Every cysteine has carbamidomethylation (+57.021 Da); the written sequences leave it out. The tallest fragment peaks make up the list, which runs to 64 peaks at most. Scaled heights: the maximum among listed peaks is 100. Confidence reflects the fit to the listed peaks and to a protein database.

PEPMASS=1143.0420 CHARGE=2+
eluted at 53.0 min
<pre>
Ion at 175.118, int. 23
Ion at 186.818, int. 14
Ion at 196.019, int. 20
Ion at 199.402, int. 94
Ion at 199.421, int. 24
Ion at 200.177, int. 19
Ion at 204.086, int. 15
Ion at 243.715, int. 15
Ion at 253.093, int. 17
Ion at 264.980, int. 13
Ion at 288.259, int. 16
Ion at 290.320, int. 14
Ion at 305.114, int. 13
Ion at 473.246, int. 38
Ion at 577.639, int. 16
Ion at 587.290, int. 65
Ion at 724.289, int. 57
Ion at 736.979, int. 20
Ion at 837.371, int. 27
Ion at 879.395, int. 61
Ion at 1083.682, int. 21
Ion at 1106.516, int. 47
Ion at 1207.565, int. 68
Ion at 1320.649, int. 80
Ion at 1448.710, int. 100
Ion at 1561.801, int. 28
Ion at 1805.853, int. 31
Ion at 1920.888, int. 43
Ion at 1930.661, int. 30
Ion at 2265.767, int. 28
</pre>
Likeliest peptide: LNHDDELQLTNLYENPNSR, 99%
Mods: none
Molecular formula: C96H149N29O36
Theoretical neutral mass: 2284.0720 Da
Precursor error: -1.1 ppm
Backbone bonds with an ion: 11 of 18
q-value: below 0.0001
Neutral mass: 2284.069 Da
Matched peaks: 175.12 = y1+, 473.25 = y4+, 587.29 = y5+, 879.40 = y7+, 1106.52 = y9+, 1207.57 = y10+, 1320.65 = y11+, 1448.71 = y12+, 1561.80 = y13+, 1805.85 = y15+, 1920.89 = y16+, 724.29 = b6+, 837.37 = b7+, 253.09 = int. HD

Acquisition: The sample material stems from Schistosoma mansoni. Conditions of this sample: material: esophageal fragment of adult worm; time: adult, 45 days after mouse infection. enzyme=trypsin. For these measurements the instrument was Q Exactive HF.